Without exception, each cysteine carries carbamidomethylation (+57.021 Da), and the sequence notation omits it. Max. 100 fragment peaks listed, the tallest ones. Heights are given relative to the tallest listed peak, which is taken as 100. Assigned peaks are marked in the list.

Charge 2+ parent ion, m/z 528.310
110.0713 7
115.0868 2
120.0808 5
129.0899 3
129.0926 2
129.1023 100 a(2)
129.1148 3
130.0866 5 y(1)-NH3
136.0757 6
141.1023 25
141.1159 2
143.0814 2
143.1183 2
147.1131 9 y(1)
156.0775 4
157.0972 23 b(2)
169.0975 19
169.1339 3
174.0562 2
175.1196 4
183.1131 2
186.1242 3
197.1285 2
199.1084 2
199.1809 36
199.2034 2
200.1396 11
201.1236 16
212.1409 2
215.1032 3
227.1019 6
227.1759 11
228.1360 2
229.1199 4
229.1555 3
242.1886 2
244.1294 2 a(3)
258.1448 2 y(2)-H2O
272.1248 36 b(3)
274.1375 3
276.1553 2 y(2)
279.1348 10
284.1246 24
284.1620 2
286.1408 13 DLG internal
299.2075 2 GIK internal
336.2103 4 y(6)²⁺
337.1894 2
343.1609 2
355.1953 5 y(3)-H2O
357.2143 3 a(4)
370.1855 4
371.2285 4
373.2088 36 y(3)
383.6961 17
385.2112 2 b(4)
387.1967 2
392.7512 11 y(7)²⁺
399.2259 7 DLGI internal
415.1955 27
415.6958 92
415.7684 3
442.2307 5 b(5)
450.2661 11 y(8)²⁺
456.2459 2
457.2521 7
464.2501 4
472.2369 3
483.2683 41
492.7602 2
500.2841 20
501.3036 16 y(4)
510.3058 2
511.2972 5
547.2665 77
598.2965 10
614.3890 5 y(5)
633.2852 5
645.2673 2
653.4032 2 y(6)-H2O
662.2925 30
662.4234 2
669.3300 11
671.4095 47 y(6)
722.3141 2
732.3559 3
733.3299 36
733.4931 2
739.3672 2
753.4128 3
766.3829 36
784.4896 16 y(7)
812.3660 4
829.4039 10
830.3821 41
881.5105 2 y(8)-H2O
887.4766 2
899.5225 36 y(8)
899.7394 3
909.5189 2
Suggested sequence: GVDLGIKPEK
P(correct): 99%
Modified residues: none
Explained intensity: 35%
Bonds covered: 8 of 9
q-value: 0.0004
Taxon: Danio rerio
Order not shown by the fragments: G1-V2

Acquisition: Taxon: Danio rerio. Zebrafish carrying CRISPR knockout alleles of naa80, the actin N-terminal acetyltransferase, were used to test whether Naa80 acetylates actins in vivo. Skeletal muscle, heart and gut from wild-type, heterozygous and homozygous (two allele) adult fish were analysed by shotgun proteomics to read actin N-terminal acetylation status. Sample conditions: material: gut; genotype: wild type. The proteins underwent trypsin digestion. The mass spectrometer used was Orbitrap Exploris 480, with HCD as the fragmentation method.